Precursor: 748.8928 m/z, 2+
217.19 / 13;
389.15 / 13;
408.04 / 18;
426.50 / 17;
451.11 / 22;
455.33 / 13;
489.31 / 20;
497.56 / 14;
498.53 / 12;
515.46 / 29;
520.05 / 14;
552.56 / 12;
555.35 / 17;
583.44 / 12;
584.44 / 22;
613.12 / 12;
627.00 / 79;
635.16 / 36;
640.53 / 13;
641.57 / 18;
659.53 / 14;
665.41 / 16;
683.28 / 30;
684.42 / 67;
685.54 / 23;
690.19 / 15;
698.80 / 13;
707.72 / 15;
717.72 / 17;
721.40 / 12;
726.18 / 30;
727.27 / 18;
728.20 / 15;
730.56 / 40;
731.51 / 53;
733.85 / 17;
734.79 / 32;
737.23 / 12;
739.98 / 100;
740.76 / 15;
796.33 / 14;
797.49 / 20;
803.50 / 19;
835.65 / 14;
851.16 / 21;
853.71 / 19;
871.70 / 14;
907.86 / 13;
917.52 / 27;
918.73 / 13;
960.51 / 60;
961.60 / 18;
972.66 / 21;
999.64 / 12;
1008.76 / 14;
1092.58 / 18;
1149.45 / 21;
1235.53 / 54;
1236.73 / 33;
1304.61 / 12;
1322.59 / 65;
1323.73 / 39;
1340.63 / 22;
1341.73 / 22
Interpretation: MISGMYLGEIARR, 99%
Mods: none
Molecular formula: C64H109N19O18S2
Monoisotopic mass: 1495.7639 Da
Error: +4.7 ppm
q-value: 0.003
Observed mass: 1495.771 Da
Residues the ladder does not order: M1-I2, G8-E9, I10-R12
Annotated peaks:
739.98 p-H2O(2+)
627.00 y11(2+)
1322.59 b12
1323.73 b12 M+1
683.28 b6
515.46 y4
489.31 y8(2+)
797.49 y7-NH3
408.04 y7(2+)
665.41 b6-H2O
520.05 b5
796.33 b7
217.19 a2
389.15 b4
1304.61 b12-H2O
583.44 y10(2+)

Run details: Sampled organism(s): Trypanosoma brucei. Conditions of this sample: material: cell lysate; treatment: affinity pull-down with TbUMSBP2 bait; extract: high-salt eluate, SDS-PAGE gel band, tryptic digest. Proteins were proteolysed with trypsin. Mass spectrometer LTQ Orbitrap, fragmentation CID. Fragment masses are of low resolution, good to about 0.5 m/z.